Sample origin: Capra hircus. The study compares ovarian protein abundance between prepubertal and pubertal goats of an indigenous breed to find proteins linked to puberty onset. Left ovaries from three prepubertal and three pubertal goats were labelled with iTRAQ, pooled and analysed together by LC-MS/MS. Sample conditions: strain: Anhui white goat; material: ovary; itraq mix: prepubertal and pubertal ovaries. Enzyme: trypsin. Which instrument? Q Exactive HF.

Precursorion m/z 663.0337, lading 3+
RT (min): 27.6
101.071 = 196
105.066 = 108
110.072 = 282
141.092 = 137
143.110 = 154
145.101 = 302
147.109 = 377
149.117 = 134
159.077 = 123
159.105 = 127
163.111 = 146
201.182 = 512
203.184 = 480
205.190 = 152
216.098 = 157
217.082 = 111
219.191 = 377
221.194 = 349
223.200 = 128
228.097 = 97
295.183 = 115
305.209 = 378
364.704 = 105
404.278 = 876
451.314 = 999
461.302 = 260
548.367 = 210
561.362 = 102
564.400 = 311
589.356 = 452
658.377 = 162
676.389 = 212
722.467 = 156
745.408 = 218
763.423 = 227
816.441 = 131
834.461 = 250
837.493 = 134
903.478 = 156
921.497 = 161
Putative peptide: [iTRAQ8plex]-VGQSSASQTDGTLK[iTRAQ8plex]
Probability: 99%
Next best: none found
Mods: an iTRAQ 8-plex tag on the N-terminus and an iTRAQ 8-plex tag on K14 | Error: -2.5 ppm | Share of listed intensity explained: 57% | Bond coverage: 11 of 13 | Measured neutral mass: 1986.079 Da
Ions assigned: Q immonium = 101.071; internal SA = 159.077; internal QS = 216.098; internal TD = 217.082; cleaved tag = 305.209; b1 = 404.278; y1 = 451.314; b2 = 461.302; a3 = 561.362; y2 = 564.400; b3 = 589.356; b4-H2O = 658.377; b4 = 676.389; y4 = 722.467; b5-H2O = 745.408; b5 = 763.423; b6-H2O = 816.441; b6 = 834.461; y5 = 837.493; b7-H2O = 903.478; b7 = 921.497